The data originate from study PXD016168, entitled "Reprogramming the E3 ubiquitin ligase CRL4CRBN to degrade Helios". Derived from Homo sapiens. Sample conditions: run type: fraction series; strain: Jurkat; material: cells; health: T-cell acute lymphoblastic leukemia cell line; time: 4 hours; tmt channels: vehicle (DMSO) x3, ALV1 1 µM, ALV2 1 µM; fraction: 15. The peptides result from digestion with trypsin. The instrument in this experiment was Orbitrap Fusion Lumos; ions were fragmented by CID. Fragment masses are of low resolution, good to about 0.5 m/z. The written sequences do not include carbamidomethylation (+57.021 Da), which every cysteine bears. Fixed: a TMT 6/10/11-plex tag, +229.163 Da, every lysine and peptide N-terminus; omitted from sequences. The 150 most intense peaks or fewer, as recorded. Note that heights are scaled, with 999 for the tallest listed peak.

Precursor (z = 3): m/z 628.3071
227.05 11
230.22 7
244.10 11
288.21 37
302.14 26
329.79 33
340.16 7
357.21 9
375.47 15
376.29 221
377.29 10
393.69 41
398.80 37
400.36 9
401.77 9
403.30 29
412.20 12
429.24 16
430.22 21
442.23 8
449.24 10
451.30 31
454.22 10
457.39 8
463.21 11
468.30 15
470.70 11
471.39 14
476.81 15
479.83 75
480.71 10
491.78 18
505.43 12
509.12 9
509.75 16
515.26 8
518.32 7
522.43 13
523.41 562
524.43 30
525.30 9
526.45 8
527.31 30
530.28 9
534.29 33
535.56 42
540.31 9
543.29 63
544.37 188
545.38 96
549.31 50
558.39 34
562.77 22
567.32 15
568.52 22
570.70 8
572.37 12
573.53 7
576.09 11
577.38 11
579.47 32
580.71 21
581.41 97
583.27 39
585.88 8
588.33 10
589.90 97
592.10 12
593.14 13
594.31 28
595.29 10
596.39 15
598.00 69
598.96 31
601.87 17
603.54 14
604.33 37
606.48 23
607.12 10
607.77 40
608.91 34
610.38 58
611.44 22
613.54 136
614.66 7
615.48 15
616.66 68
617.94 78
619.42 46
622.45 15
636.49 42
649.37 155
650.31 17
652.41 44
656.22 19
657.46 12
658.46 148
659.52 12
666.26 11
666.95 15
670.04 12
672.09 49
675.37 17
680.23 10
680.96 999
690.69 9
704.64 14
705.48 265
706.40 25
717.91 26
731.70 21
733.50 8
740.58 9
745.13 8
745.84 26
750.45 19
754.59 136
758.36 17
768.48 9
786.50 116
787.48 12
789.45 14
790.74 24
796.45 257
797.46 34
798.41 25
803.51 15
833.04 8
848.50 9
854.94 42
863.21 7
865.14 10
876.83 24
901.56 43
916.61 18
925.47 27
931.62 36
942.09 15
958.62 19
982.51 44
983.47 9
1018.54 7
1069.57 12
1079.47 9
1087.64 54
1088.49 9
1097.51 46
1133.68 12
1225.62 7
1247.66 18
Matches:
#1 DSLLQDGEFS[+27.9949]MDLR: probable
Mods: formylation on S10 | Error: +0.7 ppm | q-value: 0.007 | Protein match: Profilin-1 (PFN1, P07737) | Residues: 76-89 | Order not shown by the fragments: D1-L4
Assignments: 288.21 (y2+), 403.30 (y3+), 534.29 (y4+), 649.37 (y5+), 796.45 (y6+), 925.47 (y7+), 982.51 (y8+), 1097.51 (y9+), 549.31 (y9++), 613.54 (y10++), 658.46 (b4+), 786.50 (b5+), 901.56 (b6+), 479.83 (b7++), 1087.64 (b8+), 544.37 (b8++), 617.94 (b9++), 854.94 (b13++), 650.31 (y5+ isotope), 659.52 (b4+ isotope), 787.48 (b5+ isotope), 797.46 (y6+ isotope), 983.47 (y8+ isotope), 1088.49 (b8+ isotope)